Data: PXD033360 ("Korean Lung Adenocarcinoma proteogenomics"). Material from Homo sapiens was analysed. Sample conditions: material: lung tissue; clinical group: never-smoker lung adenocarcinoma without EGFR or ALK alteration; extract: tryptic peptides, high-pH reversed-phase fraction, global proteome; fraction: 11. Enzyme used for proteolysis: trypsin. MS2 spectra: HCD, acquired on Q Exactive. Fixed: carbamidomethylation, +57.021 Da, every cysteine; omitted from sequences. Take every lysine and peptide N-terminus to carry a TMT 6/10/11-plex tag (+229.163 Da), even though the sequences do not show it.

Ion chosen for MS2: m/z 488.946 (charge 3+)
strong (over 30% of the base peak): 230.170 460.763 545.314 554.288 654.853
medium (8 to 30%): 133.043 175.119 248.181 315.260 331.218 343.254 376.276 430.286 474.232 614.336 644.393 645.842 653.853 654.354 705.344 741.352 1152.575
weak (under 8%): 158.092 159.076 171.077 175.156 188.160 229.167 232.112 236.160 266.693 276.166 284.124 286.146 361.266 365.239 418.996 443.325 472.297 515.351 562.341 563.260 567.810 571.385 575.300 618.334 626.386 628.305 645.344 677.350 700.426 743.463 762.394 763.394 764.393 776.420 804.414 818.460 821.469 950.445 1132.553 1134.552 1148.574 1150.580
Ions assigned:
imm C(cam) 133.043
cleaved tag 230.170
y2^2+ 266.693
b1 331.218
y1 376.276
b2 430.286
y5^2+ 460.763
y2-NH3 515.351
b3 545.314
y7^2+ 567.810
y3-NH3 644.393
a4 677.350
b4 705.344
y4-NH3 743.463
a5 776.420
b5 804.414
Sequences that fit:
#1 TVDCVERK, 99%
Modified residues: only the fixed ones; Bond coverage: 7 of 7; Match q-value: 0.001; Species: Homo sapiens; Precursor neutral mass: 1463.816 Da